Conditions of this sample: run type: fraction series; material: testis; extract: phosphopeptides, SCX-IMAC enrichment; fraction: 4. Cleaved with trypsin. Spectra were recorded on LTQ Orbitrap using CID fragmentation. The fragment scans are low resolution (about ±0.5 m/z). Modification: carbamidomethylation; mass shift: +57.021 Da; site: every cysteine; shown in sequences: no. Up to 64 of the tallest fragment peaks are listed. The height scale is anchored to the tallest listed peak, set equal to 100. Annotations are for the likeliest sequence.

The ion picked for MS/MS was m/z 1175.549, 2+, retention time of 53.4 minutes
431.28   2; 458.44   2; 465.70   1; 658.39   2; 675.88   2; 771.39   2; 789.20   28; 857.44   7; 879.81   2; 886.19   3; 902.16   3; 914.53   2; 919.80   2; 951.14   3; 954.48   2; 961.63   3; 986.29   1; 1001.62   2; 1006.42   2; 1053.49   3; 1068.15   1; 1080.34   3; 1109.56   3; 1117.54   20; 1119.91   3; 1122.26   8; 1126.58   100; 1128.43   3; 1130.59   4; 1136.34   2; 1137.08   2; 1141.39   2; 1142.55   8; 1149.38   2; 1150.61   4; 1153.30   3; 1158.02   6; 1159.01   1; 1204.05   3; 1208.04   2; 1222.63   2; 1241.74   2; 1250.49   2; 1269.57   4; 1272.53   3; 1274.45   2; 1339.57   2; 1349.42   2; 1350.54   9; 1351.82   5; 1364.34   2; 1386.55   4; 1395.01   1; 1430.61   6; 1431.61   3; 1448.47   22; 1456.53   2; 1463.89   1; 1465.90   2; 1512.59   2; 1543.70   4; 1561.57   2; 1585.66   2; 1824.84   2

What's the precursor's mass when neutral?
The calculation (m/z − 1.00728) × 2 returns 2349.083 Da.

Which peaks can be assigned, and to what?
857.44 is y7; 1153.30 is y9 +ES[Phospho]; 1250.49 is y10 +P; 1448.47 is y12 +PT; 1561.57 is y13 +L; 789.20 is b6; 902.16 is b7 +L; 1136.34 is y9-17; 1350.54 is y12-98; 1430.61 is y12-18; 1543.70 is y13-18; 1053.49 is b18-98(2+); 1126.58 is p-98(2+)

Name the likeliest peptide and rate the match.
[Acetyl]-MQEMNLLPTPES[Phospho]PVTRQEK (0.95)